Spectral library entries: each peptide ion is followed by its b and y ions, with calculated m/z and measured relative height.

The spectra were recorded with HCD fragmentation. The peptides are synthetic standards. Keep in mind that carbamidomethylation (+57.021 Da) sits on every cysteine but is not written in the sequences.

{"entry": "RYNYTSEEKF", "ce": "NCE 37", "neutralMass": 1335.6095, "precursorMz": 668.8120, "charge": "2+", "peak_mz": [166.09,294.18,320.17,423.22,434.21,552.27,586.27,597.28,639.30,698.33,740.35,785.36,914.40,1043.44,1171.54], "intensity": [8,35,4,4,17,6,2,17,2,20,6,32,100,77,6], "annotation": ["y(1)+","y(2)+","b(2)+","y(3)+","b(3)+","y(4)+","b(9)++","b(4)+","y(5)+","b(5)+","y(6)+","b(6)+","b(7)+","b(8)+","b(9)+"]}

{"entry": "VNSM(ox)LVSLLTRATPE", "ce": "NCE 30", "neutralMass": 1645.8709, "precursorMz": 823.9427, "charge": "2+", "peak_mz": [148.06,214.12,245.11,301.15,346.16,448.19,561.27,573.30,615.85,651.37,660.34,674.35,701.89,787.43,900.51,987.55,1086.62,1199.70,1230.69,1301.72,1346.73,1402.77,1433.77], "intensity": [2,11,100,7,7,7,11,6,2,2,3,14,1,17,9,47,23,10,1,2,1,15,2], "annotation": ["y(1)+","b(2)+","y(2)+","b(3)+","y(3)+","b(4)+","b(5)+","y(5)+","b(11)++","b(12)++","b(6)+","y(6)+","b(13)++","y(7)+","y(8)+","y(9)+","y(10)+","y(11)+","b(11)+","b(12)+","y(12)+","b(13)+","y(13)+"]}

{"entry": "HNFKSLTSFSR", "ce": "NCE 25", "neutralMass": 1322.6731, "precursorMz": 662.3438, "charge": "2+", "peak_mz": [175.12,252.11,399.18,463.26,496.25,527.27,593.81,597.30,614.30,710.38,727.39,797.42,828.44,925.51,1072.58,1186.62], "intensity": [13,98,33,8,7,17,100,18,5,14,4,55,5,45,97,36], "annotation": ["y(1)+","b(2)+","b(3)+","y(8)++","y(4)+","b(4)+","y(10)++","y(5)+","b(5)+","y(6)+","b(6)+","y(7)+","b(7)+","y(8)+","y(9)+","y(10)+"]}

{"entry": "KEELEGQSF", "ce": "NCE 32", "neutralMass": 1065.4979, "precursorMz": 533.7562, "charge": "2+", "peak_mz": [166.09,253.12,258.14,387.19,500.27,629.31,686.34,814.39,901.43], "intensity": [100,64,5,8,10,22,9,28,14], "annotation": ["y(1)+","y(2)+","b(2)+","b(3)+","b(4)+","b(5)+","b(6)+","b(7)+","b(8)+"]}

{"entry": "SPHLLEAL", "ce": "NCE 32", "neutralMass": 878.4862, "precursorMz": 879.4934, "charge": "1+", "peak_mz": [185.09,203.14,322.15,332.18,435.24,445.27,548.32,558.35,677.36,695.41,748.40,792.46], "intensity": [3,2,100,2,92,2,45,2,44,53,29,5], "annotation": ["b(2)+","y(2)+","b(3)+","y(3)+","b(4)+","y(4)+","b(5)+","y(5)+","b(6)+","y(6)+","b(7)+","y(7)+"]}

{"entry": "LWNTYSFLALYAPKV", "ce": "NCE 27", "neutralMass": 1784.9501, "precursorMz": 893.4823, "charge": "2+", "peak_mz": [246.18,300.17,343.23,414.21,414.27,515.26,577.33,678.32,686.88,690.42,761.46,765.36,836.94,874.54,912.43,1021.61,1025.51,1096.55,1108.64,1209.63,1271.70,1372.75,1486.79], "intensity": [17,100,87,21,57,20,33,6,1,20,30,2,3,21,2,25,2,3,78,2,44,34,55], "annotation": ["y(2)+","b(2)+","y(3)+","b(3)+","y(4)+","b(4)+","y(5)+","b(5)+","y(12)++","y(6)+","y(7)+","b(6)+","y(14)++","y(8)+","b(7)+","y(9)+","b(8)+","b(9)+","y(10)+","b(10)+","y(11)+","y(12)+","y(13)+"]}

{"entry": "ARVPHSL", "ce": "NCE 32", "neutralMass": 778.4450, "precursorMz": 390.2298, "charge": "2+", "peak_mz": [110.07,132.10,219.13,228.15,281.17,324.68,327.21,356.19,424.27,453.25,561.33,648.36], "intensity": [68,22,39,24,100,56,45,8,45,5,45,4], "annotation": ["Imm-H","y(1)+","y(2)+","b(2)+","b(5)++","b(6)++","b(3)+","y(3)+","b(4)+","y(4)+","b(5)+","b(6)+"]}